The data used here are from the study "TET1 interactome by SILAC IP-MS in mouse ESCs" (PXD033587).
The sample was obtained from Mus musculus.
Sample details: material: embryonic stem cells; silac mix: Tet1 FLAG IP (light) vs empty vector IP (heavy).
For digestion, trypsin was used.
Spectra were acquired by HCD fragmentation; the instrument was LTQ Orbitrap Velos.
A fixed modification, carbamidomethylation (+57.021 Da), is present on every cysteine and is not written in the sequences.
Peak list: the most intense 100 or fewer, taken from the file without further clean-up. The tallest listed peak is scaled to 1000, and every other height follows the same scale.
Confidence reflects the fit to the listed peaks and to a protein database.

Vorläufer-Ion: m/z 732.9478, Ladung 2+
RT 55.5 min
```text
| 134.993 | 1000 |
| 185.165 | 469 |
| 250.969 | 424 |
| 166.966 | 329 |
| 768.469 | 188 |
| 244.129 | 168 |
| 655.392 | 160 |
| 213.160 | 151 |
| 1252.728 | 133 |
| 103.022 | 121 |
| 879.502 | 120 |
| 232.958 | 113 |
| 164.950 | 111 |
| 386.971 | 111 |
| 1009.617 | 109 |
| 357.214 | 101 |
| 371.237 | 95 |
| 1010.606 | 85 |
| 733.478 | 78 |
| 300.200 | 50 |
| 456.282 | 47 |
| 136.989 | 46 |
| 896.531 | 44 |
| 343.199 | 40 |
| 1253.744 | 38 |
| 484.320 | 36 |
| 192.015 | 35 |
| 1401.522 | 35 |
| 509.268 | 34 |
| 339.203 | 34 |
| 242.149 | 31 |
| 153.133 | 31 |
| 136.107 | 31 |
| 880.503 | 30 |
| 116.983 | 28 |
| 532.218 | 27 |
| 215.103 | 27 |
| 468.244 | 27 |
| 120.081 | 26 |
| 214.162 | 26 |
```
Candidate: VISGVLQLGNIAFK[Label:13C(6)]
Probability: 99%
Molecular formula: C62[13C]6H115N17O18 | Calculated mass: 1463.8807 Da | Precursor mass error: +0.2 ppm | Explained intensity: 43% | Backbone bonds with an ion: 10 of 13 | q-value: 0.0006 | Species: Mus musculus | Precursor neutral mass: 1463.881 Da | Residues whose order the peaks leave open: V1-I2, S3-G4, G9-N10
Marked peaks: 153.133 (y1), 300.200 (y2), 371.237 (y3), 484.320 (y4), 655.392 (y6), 768.469 (y7), 896.531 (y8), 1009.617 (y9), 1252.728 (y12), 213.160 (b2), 357.214 (b4), 456.282 (b5), 136.107 (y1-NH3), 879.502 (y8-NH3), 339.203 (b4-H2O), 185.165 (a2), 244.129 (int SGV), 120.081 (immonium F), 214.162 (b2 M+1), 880.503 (y8-NH3 M+1)